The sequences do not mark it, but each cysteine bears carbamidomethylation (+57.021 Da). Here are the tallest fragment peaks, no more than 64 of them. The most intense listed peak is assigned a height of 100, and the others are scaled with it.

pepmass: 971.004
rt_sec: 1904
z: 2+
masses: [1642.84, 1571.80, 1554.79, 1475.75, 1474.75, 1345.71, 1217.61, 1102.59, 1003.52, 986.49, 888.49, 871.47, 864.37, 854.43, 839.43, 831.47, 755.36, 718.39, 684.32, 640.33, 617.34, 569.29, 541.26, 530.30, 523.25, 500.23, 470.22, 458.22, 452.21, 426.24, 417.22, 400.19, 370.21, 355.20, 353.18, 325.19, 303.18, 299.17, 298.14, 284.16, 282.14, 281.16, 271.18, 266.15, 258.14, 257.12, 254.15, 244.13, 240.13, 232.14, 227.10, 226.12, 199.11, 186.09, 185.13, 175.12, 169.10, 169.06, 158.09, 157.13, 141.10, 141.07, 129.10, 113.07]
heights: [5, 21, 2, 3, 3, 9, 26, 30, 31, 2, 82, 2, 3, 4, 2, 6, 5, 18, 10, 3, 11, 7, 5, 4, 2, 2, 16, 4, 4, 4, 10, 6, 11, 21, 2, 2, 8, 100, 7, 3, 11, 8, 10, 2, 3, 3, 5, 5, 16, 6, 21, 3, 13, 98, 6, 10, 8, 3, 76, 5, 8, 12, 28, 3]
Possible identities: {"NAIAPEKDVDGLTSINAGR": "high, 99%"}
Chemical formula: C81H137N25O30 | Matched intensity: 90% | Observed mass: 1939.993 Da | Order taken from the database: N1-A2
Peak labels: 141.10 [int. AP-CO] | 157.13 [int. AI-CO] | 158.09 [a2] | 169.06 [b2-NH3] | 169.10 [int. AP] | 175.12 [y1] | 185.13 [int. AI] | 186.09 [b2] | 199.11 [int. PE-CO] | 227.10 [int. PE] | 232.14 [y2] | 240.13 [int. EK-H2O] | 244.13 [int. KD] | 258.14 [int. EK] | 271.18 [a3] | 281.16 [b3-H2O] | 282.14 [b3-NH3] | 298.14 [int. APE] | 299.17 [b3] | 303.18 [y3] | 353.18 [b4-NH3] | 355.20 [int. PEK] | 370.21 [b4] | 400.19 [y4-NH3] | 417.22 [y4] | 426.24 [int. APEK] | 458.22 [int. KDVD] | 470.22 [int. PEKD] | 530.30 [y5] | 569.29 [int. PEKDV] | 617.34 [y6] | 684.32 [int. PEKDVD] | 718.39 [y7] | 831.47 [y8] | 839.43 [b8] | 871.47 [y9-NH3] | 888.49 [y9] | 986.49 [y10-NH3] | 1003.52 [y10] | 1102.59 [y11] | 1217.61 [y12] | 1345.71 [y13] | 1474.75 [y14] | 1475.75 [y14+i] | 1554.79 [y15-NH3] | 1571.80 [y15] | 1642.84 [y16]

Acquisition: The sample analysed here came from Homo sapiens. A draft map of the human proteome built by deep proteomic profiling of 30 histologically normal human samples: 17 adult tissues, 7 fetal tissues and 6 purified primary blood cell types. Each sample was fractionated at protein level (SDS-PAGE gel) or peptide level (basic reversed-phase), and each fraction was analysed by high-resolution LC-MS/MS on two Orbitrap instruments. Sample details: clinical group: histologically normal; time: adult; material: B cells; extract: basic reversed-phase peptide fractionation; method: basic reversed-phase fractionation, LTQ Orbitrap Velos; fraction: 32. Fragmented using HCD.